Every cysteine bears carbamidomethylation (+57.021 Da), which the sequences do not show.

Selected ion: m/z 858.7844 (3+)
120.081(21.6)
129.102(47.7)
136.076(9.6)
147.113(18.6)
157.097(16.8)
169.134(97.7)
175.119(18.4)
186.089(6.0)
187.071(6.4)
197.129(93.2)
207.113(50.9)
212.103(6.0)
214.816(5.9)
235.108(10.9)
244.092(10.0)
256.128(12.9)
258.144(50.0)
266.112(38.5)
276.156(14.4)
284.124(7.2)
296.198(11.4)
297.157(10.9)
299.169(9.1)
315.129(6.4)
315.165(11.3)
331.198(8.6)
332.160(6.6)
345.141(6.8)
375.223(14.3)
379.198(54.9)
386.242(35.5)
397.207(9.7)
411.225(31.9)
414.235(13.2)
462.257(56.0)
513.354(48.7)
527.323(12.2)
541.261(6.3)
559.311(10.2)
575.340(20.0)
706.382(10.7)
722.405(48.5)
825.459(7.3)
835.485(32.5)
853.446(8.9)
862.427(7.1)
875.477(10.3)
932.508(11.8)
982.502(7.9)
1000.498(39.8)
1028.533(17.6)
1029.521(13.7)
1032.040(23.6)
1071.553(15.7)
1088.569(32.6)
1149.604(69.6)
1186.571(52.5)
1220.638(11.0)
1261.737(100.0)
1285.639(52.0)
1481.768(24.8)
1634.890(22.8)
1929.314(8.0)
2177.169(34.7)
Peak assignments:
147.113	y1
276.156	y2
375.223	y3
462.257	y4
575.340	y5
722.405	y6
835.485	y7
1149.604	y10
1220.638	y11
157.097	b2
258.144	b3
315.165	b4
414.235	b5
527.323	b6
297.157	b4-H2O
129.102	a2
386.242	a5
244.092	int(DAG)
299.169	int(INA)
315.129	int(QDA)
345.141	int(TQD)
120.081	Imm-F
Best candidate: GVTGVINALNATQDAGEQLFLSVEK - 0.99
Modified residues: none | Chemical formula: C112H184N30O39 | Calculated mass: 2573.3337 Da | Precursor mass error: -0.9 ppm | Explained intensity: 34% | Bonds covered: 14 of 24 | Protein match: Paraflagellar rod component, putative (Tb11.01.5100, Q382I7) | Protein's organism: Trypanosoma brucei | Observed mass: 2573.331 Da

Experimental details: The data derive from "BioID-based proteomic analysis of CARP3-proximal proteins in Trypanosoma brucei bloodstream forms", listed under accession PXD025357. The sample derives from Trypanosoma brucei. Recorded for this sample: material: cells; time: bloodstream form. For digestion, trypsin was used. Which instrument? Q Exactive. Processing: isotope clusters collapsed and converted to charge 1; other peaks left as measured.